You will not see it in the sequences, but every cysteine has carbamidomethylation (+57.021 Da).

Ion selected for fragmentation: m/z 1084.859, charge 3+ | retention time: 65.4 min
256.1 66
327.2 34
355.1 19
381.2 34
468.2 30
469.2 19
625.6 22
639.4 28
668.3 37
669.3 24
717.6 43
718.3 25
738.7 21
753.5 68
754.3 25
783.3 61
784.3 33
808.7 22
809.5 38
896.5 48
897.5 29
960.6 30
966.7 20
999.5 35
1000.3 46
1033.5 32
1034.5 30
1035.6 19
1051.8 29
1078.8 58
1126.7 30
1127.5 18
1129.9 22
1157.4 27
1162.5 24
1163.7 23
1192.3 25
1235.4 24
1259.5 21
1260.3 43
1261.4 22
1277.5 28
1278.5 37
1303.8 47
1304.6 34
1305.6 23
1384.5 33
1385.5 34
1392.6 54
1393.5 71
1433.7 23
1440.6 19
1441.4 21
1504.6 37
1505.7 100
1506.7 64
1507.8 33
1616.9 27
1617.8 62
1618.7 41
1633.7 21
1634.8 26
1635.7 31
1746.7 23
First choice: VGVVQYSHEGTFEAIQ[Ammonia-loss]LDDERIDSLSSFK 40% or another sequence or form 60%
Explained peaks:
381.2,y3
468.2,y4
668.3,y6
783.3,y7
896.5,y8
1635.7,y14
1192.3,y21^2
1260.3,y22^2
1385.5,y24^2
1051.8,y28^3
256.1,b3
355.1,b4
999.5,b9
1157.4,b11
1433.7,b13
717.6,b13^2
1504.6,b14
1617.8,b15
809.5,b15^2
1235.4,b22^2
1393.5,b25^2
1440.6,y25-H2O^2
1078.8,parent-H2O^3
784.3,y7 M+1
897.5,y8 M+1
1618.7,b15 M+1

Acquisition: The specimen is from Homo sapiens. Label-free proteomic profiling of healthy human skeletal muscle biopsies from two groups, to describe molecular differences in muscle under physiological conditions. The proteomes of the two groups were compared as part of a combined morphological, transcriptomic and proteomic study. Recorded for this sample: material: skeletal muscle biopsy; clinical group: healthy (no neuromuscular disorder); extract: whole tissue protein lysate, tryptic digest. Enzymatic digestion was performed using trypsin. The spectra come from Orbitrap Fusion Lumos, and fragmentation was by HCD. Low-resolution MS/MS; allow 0.5 m/z on fragment masses.